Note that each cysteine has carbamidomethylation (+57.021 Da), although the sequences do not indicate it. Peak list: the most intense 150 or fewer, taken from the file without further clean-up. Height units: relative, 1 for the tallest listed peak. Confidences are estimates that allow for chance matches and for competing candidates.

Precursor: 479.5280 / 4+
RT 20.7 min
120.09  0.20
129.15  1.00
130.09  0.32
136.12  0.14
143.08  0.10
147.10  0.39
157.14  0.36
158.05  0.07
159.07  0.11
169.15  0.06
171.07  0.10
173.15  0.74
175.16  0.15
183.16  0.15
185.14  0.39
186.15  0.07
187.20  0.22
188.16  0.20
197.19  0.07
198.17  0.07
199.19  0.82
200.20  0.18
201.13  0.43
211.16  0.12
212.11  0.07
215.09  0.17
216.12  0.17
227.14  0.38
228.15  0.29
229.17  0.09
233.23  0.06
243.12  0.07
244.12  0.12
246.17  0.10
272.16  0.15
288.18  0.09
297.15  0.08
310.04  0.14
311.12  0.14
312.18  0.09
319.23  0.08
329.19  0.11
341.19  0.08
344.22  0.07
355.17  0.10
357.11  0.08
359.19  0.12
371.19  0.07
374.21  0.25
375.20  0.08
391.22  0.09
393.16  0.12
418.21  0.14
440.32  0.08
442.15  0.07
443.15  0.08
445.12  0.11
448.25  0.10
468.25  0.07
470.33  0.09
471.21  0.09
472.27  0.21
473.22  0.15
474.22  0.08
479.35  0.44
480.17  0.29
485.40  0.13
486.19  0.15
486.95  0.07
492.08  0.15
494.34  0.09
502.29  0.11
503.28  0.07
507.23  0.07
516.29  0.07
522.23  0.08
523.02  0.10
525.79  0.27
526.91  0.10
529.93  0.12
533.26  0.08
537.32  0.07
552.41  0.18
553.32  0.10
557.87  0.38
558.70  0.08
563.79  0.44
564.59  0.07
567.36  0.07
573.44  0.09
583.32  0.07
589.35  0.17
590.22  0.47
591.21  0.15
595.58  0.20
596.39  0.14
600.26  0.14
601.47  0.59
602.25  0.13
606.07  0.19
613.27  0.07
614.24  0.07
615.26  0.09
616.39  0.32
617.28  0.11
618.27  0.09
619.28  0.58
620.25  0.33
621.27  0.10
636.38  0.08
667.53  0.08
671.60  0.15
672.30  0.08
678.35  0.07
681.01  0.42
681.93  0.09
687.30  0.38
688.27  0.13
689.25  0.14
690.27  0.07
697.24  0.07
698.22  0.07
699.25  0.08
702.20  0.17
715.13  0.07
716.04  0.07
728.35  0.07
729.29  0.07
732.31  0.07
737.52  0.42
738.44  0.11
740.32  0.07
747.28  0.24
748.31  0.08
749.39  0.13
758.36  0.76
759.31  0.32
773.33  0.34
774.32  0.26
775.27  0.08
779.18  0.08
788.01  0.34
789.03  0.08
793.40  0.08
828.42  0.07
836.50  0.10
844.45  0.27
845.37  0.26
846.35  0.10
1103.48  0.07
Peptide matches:
  LLNTLEKDQLKPEFVK | 0.99
Precursor mass error: +0.1 ppm | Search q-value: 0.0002 | Protein match: Glutathione S-transferase D5 (GstD5, Q9VG95) | Organism: Drosophila melanogaster | Precursor neutral mass: 1914.083 Da | Order taken from the database: D8-L10
Fragment matches: 120.09: imm(F); 129.15: y1-H2O; 147.10: y1; 199.19: a2; 227.14: b2; 246.17: y2; 341.19: b3; 393.16: y3; 442.15: b4; 522.23: y4; 537.32: b5-H2O; 552.41: y9^2; 563.79: y14^3; 601.47: y15^3; 616.39: y10^2; 619.28: y5; 681.01: y11^2; 737.52: y12^2; 747.28: y6; 748.31: y6 M+1; 788.01: y13^2; 1103.48: y9

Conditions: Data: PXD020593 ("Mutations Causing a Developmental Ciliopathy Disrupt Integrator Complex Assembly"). Species listed for the study: Drosophila melanogaster and Homo sapiens. Proteolysis was carried out with trypsin. Spectra from Orbitrap Fusion. Fragment tolerance: 0.5 m/z.